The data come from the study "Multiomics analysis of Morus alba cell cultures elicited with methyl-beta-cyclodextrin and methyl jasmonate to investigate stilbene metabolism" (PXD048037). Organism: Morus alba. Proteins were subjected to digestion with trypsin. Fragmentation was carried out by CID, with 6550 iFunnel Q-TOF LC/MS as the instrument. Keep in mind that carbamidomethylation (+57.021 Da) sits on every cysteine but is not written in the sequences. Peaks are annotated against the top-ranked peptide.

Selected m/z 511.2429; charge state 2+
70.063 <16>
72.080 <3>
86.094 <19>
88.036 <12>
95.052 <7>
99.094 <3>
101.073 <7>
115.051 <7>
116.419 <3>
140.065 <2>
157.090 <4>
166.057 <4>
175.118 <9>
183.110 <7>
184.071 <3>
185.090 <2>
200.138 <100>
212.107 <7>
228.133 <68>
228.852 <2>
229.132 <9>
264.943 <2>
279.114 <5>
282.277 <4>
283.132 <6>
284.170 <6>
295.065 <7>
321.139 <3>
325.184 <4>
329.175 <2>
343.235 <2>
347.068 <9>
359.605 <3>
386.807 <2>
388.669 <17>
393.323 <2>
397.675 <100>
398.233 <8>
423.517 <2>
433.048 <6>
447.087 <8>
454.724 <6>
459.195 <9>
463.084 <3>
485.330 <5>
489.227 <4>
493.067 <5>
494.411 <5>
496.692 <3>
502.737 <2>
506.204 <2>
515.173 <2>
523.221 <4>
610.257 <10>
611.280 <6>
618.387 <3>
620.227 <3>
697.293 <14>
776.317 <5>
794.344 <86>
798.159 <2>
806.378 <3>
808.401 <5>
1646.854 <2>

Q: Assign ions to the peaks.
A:
175.118  y1 +R
523.221  y4 +CTS
610.257  y5 +S
697.293  y6 +S
794.344  y7 +P
397.675  y7++
228.133  b2 +NL
325.184  b3 +P
506.204  y4-NH3
388.669  y7-H2O++
200.138  a2
185.090  int PS
620.227  int PSSCTS
70.063  imm. P
86.094  imm. L/I

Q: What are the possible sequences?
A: NLPSSCTSR
Certainty: confident, 98%
Runners-up: none found

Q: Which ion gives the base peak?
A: m/z 397.675, ion y7++, the last 7 residues (PSSCTSR), charge 2+.

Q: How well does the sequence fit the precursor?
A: The calculated value is m/z 511.2402, and the resulting error is +5.3 ppm.

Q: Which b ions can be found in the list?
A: b2 and b3.